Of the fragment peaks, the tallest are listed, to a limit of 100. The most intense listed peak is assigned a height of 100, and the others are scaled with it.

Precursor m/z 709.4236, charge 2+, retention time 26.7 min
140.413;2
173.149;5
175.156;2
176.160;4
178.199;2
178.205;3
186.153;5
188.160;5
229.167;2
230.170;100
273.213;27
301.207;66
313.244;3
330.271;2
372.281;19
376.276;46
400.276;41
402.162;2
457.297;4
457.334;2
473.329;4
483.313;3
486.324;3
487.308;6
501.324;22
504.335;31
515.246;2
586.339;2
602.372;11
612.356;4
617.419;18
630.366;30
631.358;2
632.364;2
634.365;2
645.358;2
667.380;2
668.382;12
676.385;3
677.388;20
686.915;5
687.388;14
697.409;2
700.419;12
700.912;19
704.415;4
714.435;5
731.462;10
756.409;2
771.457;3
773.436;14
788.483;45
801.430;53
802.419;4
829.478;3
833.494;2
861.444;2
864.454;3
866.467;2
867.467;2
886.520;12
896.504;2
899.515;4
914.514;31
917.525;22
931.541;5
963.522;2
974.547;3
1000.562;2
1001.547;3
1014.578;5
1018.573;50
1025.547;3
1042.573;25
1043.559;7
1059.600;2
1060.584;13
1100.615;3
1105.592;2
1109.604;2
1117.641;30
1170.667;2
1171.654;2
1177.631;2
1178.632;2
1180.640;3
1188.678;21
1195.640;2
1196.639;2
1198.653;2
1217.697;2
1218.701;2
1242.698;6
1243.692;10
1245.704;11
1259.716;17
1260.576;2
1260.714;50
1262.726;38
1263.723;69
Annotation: 376.276 = y1 | 504.335 = y2 | 617.419 = y3 | 731.462 = y4 | 788.483 = y5 | 917.525 = y6 | 1018.573 = y7 | 1117.641 = y8 | 301.207 = b1 | 400.276 = b2 | 501.324 = b3 | 630.366 = b4 | 687.388 = b5 | 801.430 = b6 | 914.514 = b7 | 1042.573 = b8 | 486.324 = y2-H2O | 487.308 = y2-NH3 | 714.435 = y4-NH3 | 771.457 = y5-NH3 | 899.515 = y6-H2O | 1000.562 = y7-H2O | 1001.547 = y7-NH3 | 1100.615 = y8-NH3 | 483.313 = b3-H2O | 612.356 = b4-H2O | 896.504 = b7-H2O | 1025.547 = b8-NH3 | 273.213 = a1 | 372.281 = a2 | 473.329 = a3 | 602.372 = a4 | 773.436 = a6 | 886.520 = a7 | 1014.578 = a8 | 700.419 = p-H2O++ | 700.912 = p-NH3++ | 402.162 = int(TEGN) | 230.170 = whole tag
Sequence: [+229.1629]-AVTEGNLQK[+229.1629]
Est. probability: 99%
Mods: a TMT 6/10/11-plex tag on the N-terminus and a TMT 6/10/11-plex tag on K9
Calculated monoisotopic mass: 1416.8342 Da
Precursor mass error: -1.1 ppm
Explained intensity: 66%
Backbone bonds with an ion: 8 of 8
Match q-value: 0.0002
Neutral mass: 1416.833 Da
Order taken from the database: none

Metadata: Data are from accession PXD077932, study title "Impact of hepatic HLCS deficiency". In terms of species, the sample is from Mus musculus. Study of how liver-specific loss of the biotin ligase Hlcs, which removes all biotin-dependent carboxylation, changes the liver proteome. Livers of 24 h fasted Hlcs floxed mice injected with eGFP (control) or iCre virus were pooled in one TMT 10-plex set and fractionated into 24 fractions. Sample details: run type: fraction series; material: liver; genotype: Hlcs floxed; time: 24 h fasted; tmt mix: eGFP-injected control and iCre-injected Hlcs liver knockout; fraction: 2. enzyme=trypsin. Tandem mass spectra were obtained on Orbitrap Fusion Lumos by means of HCD fragmentation.